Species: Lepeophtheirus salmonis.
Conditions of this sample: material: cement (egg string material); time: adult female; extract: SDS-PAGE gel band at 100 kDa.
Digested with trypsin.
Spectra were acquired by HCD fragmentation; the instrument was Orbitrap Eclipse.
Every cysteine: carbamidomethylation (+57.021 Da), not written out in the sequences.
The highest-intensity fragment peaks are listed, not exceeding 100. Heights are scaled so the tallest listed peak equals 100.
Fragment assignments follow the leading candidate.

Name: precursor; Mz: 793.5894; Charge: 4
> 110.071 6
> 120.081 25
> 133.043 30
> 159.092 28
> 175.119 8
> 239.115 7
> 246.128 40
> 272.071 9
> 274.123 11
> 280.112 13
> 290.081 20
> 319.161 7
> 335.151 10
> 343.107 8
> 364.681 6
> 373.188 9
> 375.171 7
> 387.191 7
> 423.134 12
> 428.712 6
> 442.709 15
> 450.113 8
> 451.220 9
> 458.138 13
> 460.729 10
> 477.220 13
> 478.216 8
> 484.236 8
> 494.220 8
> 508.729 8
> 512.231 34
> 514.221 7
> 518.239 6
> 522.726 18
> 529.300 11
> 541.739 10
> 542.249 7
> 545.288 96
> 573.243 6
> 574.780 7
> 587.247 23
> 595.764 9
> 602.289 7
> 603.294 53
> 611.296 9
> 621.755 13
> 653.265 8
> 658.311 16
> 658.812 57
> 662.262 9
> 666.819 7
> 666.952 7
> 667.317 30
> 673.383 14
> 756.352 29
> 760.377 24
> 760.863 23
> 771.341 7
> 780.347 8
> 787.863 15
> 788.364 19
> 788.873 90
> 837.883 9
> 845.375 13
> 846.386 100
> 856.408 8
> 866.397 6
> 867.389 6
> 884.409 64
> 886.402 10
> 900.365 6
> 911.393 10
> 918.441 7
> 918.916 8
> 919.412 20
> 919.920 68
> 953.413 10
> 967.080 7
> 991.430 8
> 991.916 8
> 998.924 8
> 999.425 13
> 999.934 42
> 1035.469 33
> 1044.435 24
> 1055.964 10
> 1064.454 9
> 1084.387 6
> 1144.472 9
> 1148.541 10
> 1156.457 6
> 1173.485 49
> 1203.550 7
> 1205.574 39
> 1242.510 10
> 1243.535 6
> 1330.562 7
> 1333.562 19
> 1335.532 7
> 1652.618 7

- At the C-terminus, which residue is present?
  R, arginine.

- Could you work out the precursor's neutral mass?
  3170.328 Da, found by subtracting 1.00728 from the m/z and multiplying the difference by 4.

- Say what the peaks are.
  175.119 [y1] | 335.151 [y2] | 545.288 [y4] | 673.383 [y5] | 460.729 [y7++] | 1035.469 [y8] | 518.239 [y8++] | 1148.541 [y9] | 574.780 [y9++] | 1205.574 [y10] | 603.294 [y10++] | 667.317 [y11++] | 788.873 [y13++] | 846.386 [y14++] | 919.920 [y15++] | 999.934 [y16++] | 666.952 [y16+++] | 1064.454 [y17++] | 1144.472 [y18++] | 1330.562 [y21++] | 274.123 [b2] | 375.171 [b3] | 512.231 [b4] | 756.352 [b6] | 884.409 [b7] | 442.709 [b7++] | 1044.435 [b8] | 522.726 [b8++] | 1173.485 [b9] | 587.247 [b9++] | 1652.618 [b13] | 658.311 [y11-H2O++] | 658.812 [y11-NH3++] | 780.347 [y13-NH3++] | 837.883 [y14-NH3++] | 991.430 [y16-NH3++] | 494.220 [b4-H2O] | 866.397 [b7-H2O] | 867.389 [b7-NH3] | 1156.457 [b9-NH3] | 133.043 [a1] | 246.128 [a2] | 484.236 [a4] | 239.115 [internal-TH] | 272.071 [internal-CE-H2O] | 290.081 [internal-CE] | 373.188 [internal-PFQ] | 423.134 [internal-CFD] | 450.113 [internal-CEC] | 662.262 [internal-PFQCE] | 110.071 [Imm-H] | 120.081 [Imm-F] | 159.092 [Imm-W]

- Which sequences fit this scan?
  {"CLTHPFQCECFDGWQGLDCSKPICR": 0.99}